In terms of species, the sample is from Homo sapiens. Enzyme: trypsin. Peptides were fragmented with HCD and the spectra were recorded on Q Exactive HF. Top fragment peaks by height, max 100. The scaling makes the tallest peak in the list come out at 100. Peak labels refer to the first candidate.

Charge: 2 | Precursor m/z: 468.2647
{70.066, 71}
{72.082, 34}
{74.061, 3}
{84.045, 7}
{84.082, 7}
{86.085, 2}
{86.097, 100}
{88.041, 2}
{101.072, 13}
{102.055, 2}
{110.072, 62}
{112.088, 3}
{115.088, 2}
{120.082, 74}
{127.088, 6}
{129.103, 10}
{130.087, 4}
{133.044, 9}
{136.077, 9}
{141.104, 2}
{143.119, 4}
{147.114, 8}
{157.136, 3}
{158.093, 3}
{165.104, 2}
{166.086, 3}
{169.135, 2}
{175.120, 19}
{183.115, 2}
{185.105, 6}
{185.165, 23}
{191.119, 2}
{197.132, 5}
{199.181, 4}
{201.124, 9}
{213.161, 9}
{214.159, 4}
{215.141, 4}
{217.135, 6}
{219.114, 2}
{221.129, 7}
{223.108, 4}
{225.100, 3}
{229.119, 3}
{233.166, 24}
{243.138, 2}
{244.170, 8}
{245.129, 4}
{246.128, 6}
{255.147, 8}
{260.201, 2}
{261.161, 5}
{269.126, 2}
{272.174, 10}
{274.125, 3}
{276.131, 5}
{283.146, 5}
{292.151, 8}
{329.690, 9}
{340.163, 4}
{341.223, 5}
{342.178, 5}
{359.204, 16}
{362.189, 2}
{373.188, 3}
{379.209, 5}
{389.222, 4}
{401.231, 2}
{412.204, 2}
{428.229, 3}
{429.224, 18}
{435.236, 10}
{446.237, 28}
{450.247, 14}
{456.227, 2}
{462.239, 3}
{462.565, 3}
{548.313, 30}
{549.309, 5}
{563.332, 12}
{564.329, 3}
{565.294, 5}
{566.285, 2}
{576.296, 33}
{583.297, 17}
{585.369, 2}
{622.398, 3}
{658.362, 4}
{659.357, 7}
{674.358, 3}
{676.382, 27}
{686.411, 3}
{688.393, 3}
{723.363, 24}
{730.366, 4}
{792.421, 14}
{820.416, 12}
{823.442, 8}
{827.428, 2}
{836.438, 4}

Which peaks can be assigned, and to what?
175.120  y1 +R
379.209  y3 +GF
450.247  y4 +A
563.332  y5 +L
723.363  y6 +C(cam)
362.189  y6^2+
836.438  y7 +L
213.161  b2 +VL
373.188  b3 +C(cam)
158.093  y1-NH3
185.165  a2
389.222  LAGF internal
72.082  immonium V
86.097  immonium L/I
112.088  immonium R-NH3
120.082  immonium F
133.044  immonium C(cam)

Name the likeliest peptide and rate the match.
VLC(cam)LAGFR
Confidence: 0.99

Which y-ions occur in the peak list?
y1, y3, y4, y5, y6 and y7.